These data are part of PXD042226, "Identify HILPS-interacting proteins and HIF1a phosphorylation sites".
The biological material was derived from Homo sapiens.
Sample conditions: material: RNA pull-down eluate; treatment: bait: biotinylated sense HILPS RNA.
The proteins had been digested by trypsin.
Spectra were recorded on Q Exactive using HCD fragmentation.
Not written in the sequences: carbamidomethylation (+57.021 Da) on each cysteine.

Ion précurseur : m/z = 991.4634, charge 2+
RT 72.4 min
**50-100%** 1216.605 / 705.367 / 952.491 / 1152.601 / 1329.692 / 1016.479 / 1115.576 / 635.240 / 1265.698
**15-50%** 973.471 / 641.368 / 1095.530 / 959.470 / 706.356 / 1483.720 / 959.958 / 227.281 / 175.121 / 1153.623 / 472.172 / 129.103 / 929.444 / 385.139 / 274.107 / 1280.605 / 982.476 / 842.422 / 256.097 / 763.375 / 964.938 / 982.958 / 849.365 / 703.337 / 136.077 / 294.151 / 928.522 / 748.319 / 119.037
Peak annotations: 129.103: y(1)-H2O+, 136.077: imm(Y), 256.097: b(3)-H2O+, 274.107: b(3)+, 294.151: y(2)+, 385.139: b(4)-H2O+, 472.172: b(5)-H2O+, 635.240: b(6)-H2O+, 641.368: y(6)-CH4SO+, 705.367: y(6)+, 748.319: b(7)-H2O+, 842.422: y(7)+, 849.365: b(8)-H2O+, 929.444: y(8)+, 952.491: y(9)-CH4SO+, 959.470: precursor-CH4SO++, 982.476: precursor-H2O++, 982.958: precursor-NH3++, 1016.479: y(9)+, 1115.576: y(10)+, 1152.601: y(11)-CH4SO+, 1216.605: y(11)+, 1265.698: y(12)-CH4SO+, 1329.692: y(12)+
Suggested sequence: DGTESYLTVSSHPNSLM[Oxidation]K
Probability correct: 0.90
Runners-up: n/a
Mods: oxidation on M17; Monoisotopic mass: 1980.9099 Da; Error: +1.2 ppm; Backbone bonds with an ion: 9 of 17; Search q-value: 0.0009; Protein's organism: Homo sapiens; Precursor neutral mass: 1980.912 Da